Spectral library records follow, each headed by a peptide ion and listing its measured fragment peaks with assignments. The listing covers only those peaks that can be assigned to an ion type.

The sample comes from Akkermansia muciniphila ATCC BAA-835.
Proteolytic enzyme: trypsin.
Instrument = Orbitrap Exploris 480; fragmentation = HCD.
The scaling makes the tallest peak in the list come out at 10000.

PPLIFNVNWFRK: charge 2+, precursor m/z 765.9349
120.081, 542 imm F;
129.102, 648 y1-H2O;
167.118, 726 a2;
183.149, 2414 internal PL-CO;
195.113, 1203 b2;
211.144, 4107 internal PL;
303.214, 542 y2;
308.197, 3569 b3;
324.228, 1492 internal PLI;
393.287, 1806 a4;
421.281, 3369 b4;
450.283, 641 y3;
555.796, 658 y8(2+);
568.349, 920 b5;
612.337, 1262 y9(2+);
636.362, 841 y4;
668.879, 916 y10(2+);
682.391, 506 b6;
692.880, 1550 b11(2+);
708.893, 996 y11-NH3(2+);
717.406, 10000 y11(2+);
750.404, 2356 y5;
756.930, 679 prec-H2O(2+);
757.420, 3499 prec-NH3(2+);
781.457, 521 b7;
849.473, 1744 y6;
946.491, 544 y7-NH3;
963.516, 4251 y7;
1093.559, 900 y8-NH3;
1110.584, 9691 y8;
1223.668, 4910 y9;
1336.752, 3029 y10;
1433.807, 3412 y11
Reliability: 99%

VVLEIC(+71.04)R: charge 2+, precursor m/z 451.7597
102.055, 257 imm E;
171.149, 4658 a2;
175.119, 795 y1;
199.144, 2153 b2;
215.138, 341 internal LE-CO;
243.133, 381 internal LE;
332.138, 461 y2-NH3;
349.165, 411 y2;
352.693, 243 y5(2+);
462.249, 2054 y3;
591.292, 2930 y4;
704.376, 10000 y5;
803.444, 1283 y6
Reliability: 90%